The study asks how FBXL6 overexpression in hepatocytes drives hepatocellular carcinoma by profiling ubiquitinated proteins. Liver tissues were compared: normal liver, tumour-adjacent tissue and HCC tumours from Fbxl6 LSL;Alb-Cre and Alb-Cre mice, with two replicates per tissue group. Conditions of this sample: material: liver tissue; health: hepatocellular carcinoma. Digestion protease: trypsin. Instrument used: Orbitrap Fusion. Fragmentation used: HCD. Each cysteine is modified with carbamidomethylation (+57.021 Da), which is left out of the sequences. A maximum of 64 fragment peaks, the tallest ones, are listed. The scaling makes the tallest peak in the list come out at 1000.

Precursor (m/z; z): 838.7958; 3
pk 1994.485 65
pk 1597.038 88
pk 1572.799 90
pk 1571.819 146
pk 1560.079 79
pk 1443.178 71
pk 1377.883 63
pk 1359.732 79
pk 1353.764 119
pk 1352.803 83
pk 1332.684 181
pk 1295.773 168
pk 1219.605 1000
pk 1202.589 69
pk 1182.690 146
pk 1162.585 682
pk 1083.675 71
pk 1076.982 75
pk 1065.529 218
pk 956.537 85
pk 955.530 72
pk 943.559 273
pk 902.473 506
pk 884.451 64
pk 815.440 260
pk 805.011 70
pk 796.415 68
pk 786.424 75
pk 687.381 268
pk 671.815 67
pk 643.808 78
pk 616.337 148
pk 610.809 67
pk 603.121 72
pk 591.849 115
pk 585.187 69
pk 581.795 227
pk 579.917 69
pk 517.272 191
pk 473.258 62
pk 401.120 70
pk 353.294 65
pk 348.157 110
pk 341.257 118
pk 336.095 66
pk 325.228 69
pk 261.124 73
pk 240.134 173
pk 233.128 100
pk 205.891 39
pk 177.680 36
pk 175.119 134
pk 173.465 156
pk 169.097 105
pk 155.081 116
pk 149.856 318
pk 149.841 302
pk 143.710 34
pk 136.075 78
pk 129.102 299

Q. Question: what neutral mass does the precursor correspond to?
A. 2513.366 Da, calculated as (m/z − 1.00728) × 3.

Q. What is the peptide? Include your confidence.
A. KVISTTK[GG]APAAIGPYSQAVQVDR
Estimated confidence: 0.99
Other possibilities: none

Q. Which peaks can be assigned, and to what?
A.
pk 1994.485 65 ?
pk 1597.038 88 ?
pk 1572.799 90 ?
pk 1571.819 146 y15
pk 1560.079 79 ?
pk 1443.178 71 ?
pk 1377.883 63 ?
pk 1359.732 79 ?
pk 1353.764 119 ?
pk 1352.803 83 b13
pk 1332.684 181 y12
pk 1295.773 168 b12
pk 1219.605 1000 y11
pk 1202.589 69 y11-NH3
pk 1182.690 146 b11
pk 1162.585 682 y10
pk 1083.675 71 ?
pk 1076.982 75 ?
pk 1065.529 218 y9
pk 956.537 85 ?
pk 955.530 72 ?
pk 943.559 273 b8
pk 902.473 506 y8
pk 884.451 64 y8-H2O
pk 815.440 260 y7
pk 805.011 70 ?
pk 796.415 68 ?
pk 786.424 75 y15²⁺
pk 687.381 268 y6
pk 671.815 67 ?
pk 643.808 78 ?
pk 616.337 148 y5
pk 610.809 67 ?
pk 603.121 72 ?
pk 591.849 115 b11²⁺
pk 585.187 69 ?
pk 581.795 227 y10²⁺
pk 579.917 69 ?
pk 517.272 191 y4
pk 473.258 62 ?
pk 401.120 70 ?
pk 353.294 65 ?
pk 348.157 110 internal PYS
pk 341.257 118 b3
pk 336.095 66 ?
pk 325.228 69 ?
pk 261.124 73 internal PY
pk 240.134 173 internal APA
pk 233.128 100 internal PY-CO
pk 205.891 39 ?
pk 177.680 36 ?
pk 175.119 134 y1
pk 173.465 156 ?
pk 169.097 105 internal AP
pk 155.081 116 internal GP
pk 149.856 318 ?
pk 149.841 302 ?
pk 143.710 34 ?
pk 136.075 78 immonium Y
pk 129.102 299 ?

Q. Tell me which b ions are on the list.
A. b3, b8, b11, b12 and b13.

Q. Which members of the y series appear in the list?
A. y1, y4, y5, y6, y7, y8, y9, y10, y11, y12 and y15.

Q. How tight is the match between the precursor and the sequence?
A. Compared with the calculated m/z (838.7940), the error amounts to +2.1 ppm.